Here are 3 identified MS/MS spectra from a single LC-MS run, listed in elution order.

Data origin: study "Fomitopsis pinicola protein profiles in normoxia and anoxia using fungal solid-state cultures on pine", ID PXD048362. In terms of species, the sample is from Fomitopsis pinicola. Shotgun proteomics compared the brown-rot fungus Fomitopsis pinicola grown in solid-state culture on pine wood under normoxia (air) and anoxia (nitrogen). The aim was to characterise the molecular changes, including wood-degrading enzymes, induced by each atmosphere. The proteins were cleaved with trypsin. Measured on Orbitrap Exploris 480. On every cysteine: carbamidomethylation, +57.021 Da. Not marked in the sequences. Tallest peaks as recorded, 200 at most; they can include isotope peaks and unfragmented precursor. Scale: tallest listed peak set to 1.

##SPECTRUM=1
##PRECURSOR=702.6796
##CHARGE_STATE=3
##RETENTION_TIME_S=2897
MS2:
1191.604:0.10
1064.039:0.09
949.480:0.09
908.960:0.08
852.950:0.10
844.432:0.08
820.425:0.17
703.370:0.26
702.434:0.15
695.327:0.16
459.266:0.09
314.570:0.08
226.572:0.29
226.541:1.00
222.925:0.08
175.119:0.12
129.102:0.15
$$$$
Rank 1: DGTQNTNALNKEFVDNAVR
ID confidence: 90%
Formula: C87H140N28O33 | Explained intensity: 24% | Cleavages seen: 6 of 18 | Protein: Importin N-terminal domain-containing protein (FOMPIDRAFT_1159700, S8EHJ7)
Matched peaks: [(175.119, "y1+"), (459.266, "y4+"), (820.425, "y7+"), (949.480, "y8+"), (1191.604, "y10+"), (852.950, "y15++"), (844.432, "y15-NH3++")]

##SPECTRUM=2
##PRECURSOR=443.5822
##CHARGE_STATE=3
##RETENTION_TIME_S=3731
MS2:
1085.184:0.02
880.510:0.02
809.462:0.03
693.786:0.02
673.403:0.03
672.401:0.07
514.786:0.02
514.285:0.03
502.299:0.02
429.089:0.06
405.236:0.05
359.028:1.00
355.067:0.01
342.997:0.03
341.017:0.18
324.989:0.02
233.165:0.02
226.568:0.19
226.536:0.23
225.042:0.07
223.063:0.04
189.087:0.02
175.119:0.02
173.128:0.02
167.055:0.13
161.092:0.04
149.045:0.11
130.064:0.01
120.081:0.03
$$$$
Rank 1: TSLFAHGIDVLR
ID confidence: 90%
Formula: C60H97N17O17 | Explained intensity: 14% | Cleavages seen: 6 of 11 | Protein: ARM repeat-containing protein (DAEQUDRAFT_702717, A0A165TQL1)
Matched peaks: [(175.119, "y1+"), (502.299, "y4+"), (672.401, "y6+"), (809.462, "y7+"), (405.236, "y7++"), (514.285, "y9++"), (189.087, "b2+"), (161.092, "a2+"), (120.081, "Imm-F"), (514.786, "y9++ 13C"), (673.403, "y6+ 13C")]

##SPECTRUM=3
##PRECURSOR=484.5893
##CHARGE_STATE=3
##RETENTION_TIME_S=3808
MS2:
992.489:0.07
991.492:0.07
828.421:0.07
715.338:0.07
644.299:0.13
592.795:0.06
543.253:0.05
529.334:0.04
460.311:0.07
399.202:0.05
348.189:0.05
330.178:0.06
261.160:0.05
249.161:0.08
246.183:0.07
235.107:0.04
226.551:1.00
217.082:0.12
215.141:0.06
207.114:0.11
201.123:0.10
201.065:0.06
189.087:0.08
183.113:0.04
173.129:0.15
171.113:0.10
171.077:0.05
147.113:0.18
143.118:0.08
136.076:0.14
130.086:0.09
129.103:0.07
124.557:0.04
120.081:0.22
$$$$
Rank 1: LSFLYLATGSHDK
ID confidence: 99%
Formula: C67H102N16O20 | Explained intensity: 46% | Cleavages seen: 9 of 12 | Protein: Coatomer subunit alpha (FOMPIDRAFT_102011, S8DVA8)
Matched peaks: [(147.113, "y1+"), (399.202, "y3+"), (543.253, "y5+"), (644.299, "y6+"), (715.338, "y7+"), (828.421, "y8+"), (991.492, "y9+"), (201.123, "b2+"), (348.189, "b3+"), (129.103, "y1-H2O+"), (130.086, "y1-NH3+"), (235.107, "y4-NH3++"), (183.113, "b2-H2O+"), (330.178, "b3-H2O+"), (173.129, "a2+"), (261.160, "int FL"), (120.081, "Imm-F"), (136.076, "Imm-Y"), (992.489, "y9+ 13C")]